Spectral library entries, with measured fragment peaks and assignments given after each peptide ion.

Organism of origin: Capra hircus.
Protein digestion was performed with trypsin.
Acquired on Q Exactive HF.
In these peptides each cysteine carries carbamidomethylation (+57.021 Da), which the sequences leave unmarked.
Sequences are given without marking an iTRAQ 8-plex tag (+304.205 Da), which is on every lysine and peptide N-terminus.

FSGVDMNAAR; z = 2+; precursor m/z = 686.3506
moz:101.071 i:8.7
moz:104.053 i:10.5 annotation:immonium M
moz:110.071 i:17.7
moz:112.087 i:11.5 annotation:immonium R-NH3
moz:127.086 i:13.8
moz:141.093 i:10.6
moz:145.100 i:16.4
moz:147.109 i:16.8
moz:155.081 i:8.2
moz:158.092 i:19.5 annotation:y1-NH3
moz:159.104 i:9.3
moz:163.112 i:13.5
moz:171.077 i:13.4
moz:175.119 i:62.5 annotation:y1
moz:186.088 i:8.5 annotation:internal NA
moz:201.182 i:33.3
moz:203.184 i:22.2
moz:219.192 i:14.3
moz:229.130 i:9.0 annotation:y2-NH3
moz:300.165 i:9.7 annotation:y3-NH3
moz:305.210 i:9.3
moz:317.194 i:11.9 annotation:y3
moz:362.231 i:10.6
moz:414.207 i:12.1 annotation:y4-NH3
moz:424.284 i:15.7 annotation:a1
moz:431.237 i:11.1 annotation:y4
moz:452.275 i:21.2
moz:562.277 i:88.2 annotation:y5
moz:596.331 i:16.6 annotation:b3
moz:653.350 i:21.2
moz:677.304 i:13.6 annotation:y6
moz:738.438 i:8.6
moz:810.426 i:22.1 annotation:b5
moz:833.393 i:19.3 annotation:y8
moz:920.425 i:44.9 annotation:y9
moz:1055.512 i:10.2 annotation:b7
moz:1067.492 i:100.0
moz:1225.585 i:15.3
moz:1229.588 i:13.6
moz:1231.606 i:10.0
Est. probability: 0.99

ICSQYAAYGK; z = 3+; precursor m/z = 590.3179
moz:101.071 i:8.2 annotation:immonium Q
moz:102.055 i:9.1
moz:110.072 i:24.0
moz:129.102 i:8.6
moz:133.043 i:10.2 annotation:immonium C(cam)
moz:136.076 i:100.0 annotation:immonium Y
moz:139.087 i:8.6
moz:141.091 i:12.8
moz:145.101 i:11.5
moz:147.109 i:15.3
moz:153.109 i:8.0
moz:158.092 i:8.3
moz:159.104 i:7.5
moz:175.119 i:31.7
moz:201.182 i:36.6
moz:203.183 i:18.8
moz:205.190 i:9.0
moz:219.193 i:23.7
moz:221.195 i:12.4
moz:274.687 i:8.7
moz:305.208 i:18.2
moz:323.220 i:11.8
moz:418.295 i:33.7 annotation:b1
moz:451.316 i:21.3 annotation:y1
moz:491.274 i:10.5
moz:508.339 i:22.8 annotation:y2
moz:548.370 i:11.0
moz:578.325 i:8.5 annotation:b2
moz:605.382 i:9.5
moz:618.349 i:18.2
moz:689.415 i:7.6
moz:702.439 i:10.0
moz:717.415 i:15.2
moz:750.384 i:9.0
moz:751.393 i:9.2
moz:778.386 i:22.4
moz:793.415 i:25.6 annotation:b4
moz:892.466 i:8.5
moz:976.547 i:7.6
moz:977.562 i:14.0
Est. probability: 0.99

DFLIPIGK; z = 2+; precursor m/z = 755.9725
moz:139.086 i:4.8
moz:141.091 i:7.8
moz:143.104 i:4.3
moz:145.101 i:8.1
moz:147.109 i:14.9
moz:149.117 i:5.6
moz:159.104 i:4.5
moz:163.111 i:4.3
moz:183.149 i:9.2 annotation:internal IP-CO
moz:201.182 i:30.6
moz:203.184 i:25.5
moz:205.191 i:11.6
moz:211.144 i:4.8 annotation:internal IP
moz:219.193 i:17.8
moz:221.195 i:14.3
moz:223.201 i:6.5
moz:263.103 i:5.4
moz:290.154 i:3.7
moz:305.209 i:9.6 annotation:intact tag
moz:322.235 i:5.9
moz:358.216 i:3.3
moz:376.189 i:3.5
moz:414.271 i:4.2
moz:419.233 i:3.7
moz:420.236 i:89.6 annotation:b1
moz:451.315 i:13.1 annotation:y1
moz:500.291 i:4.1
moz:508.336 i:25.8 annotation:y2
moz:539.309 i:25.6 annotation:a2
moz:566.312 i:3.7
moz:567.304 i:74.1 annotation:b2
moz:621.420 i:6.3 annotation:y3
moz:652.394 i:33.8 annotation:a3
moz:679.394 i:4.8
moz:680.388 i:100.0 annotation:b3
moz:718.473 i:64.7 annotation:y4
moz:765.478 i:9.3 annotation:a4
moz:793.472 i:37.8 annotation:b4
moz:831.555 i:7.5 annotation:y5
moz:1206.739 i:4.7
Est. probability: 0.99

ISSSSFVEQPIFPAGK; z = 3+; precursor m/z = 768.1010
moz:101.071 i:19.5 annotation:immonium Q
moz:102.056 i:14.8
moz:110.072 i:16.6
moz:129.102 i:14.4
moz:131.089 i:15.7
moz:141.103 i:20.9
moz:147.110 i:16.9
moz:183.149 i:57.1 annotation:internal PI-CO
moz:201.181 i:35.3
moz:203.184 i:24.7
moz:211.144 i:37.3 annotation:internal PI
moz:219.193 i:30.9
moz:221.194 i:14.7
moz:227.411 i:13.9
moz:227.436 i:14.3
moz:229.120 i:17.3
moz:240.097 i:25.4
moz:259.093 i:47.5
moz:261.101 i:59.7
moz:305.211 i:19.5 annotation:intact tag
moz:307.143 i:15.4
moz:323.222 i:18.3
moz:338.717 i:19.8 annotation:y4++
moz:365.704 i:16.1
moz:418.293 i:44.1 annotation:b1
moz:451.314 i:16.7 annotation:y1
moz:505.326 i:22.1 annotation:b2
moz:508.334 i:50.1 annotation:y2
moz:566.872 i:14.8
moz:579.372 i:28.5 annotation:y3
moz:676.424 i:100.0 annotation:y4
moz:740.426 i:28.7
moz:748.405 i:31.7 annotation:b5-H2O
moz:766.415 i:50.4 annotation:b5
moz:823.498 i:26.3 annotation:y5
moz:895.479 i:31.4 annotation:b6-H2O
moz:913.497 i:70.5 annotation:b6
moz:1012.552 i:43.7 annotation:b7
moz:1141.590 i:22.3 annotation:b8
moz:1269.667 i:24.4 annotation:b9
Est. probability: 0.99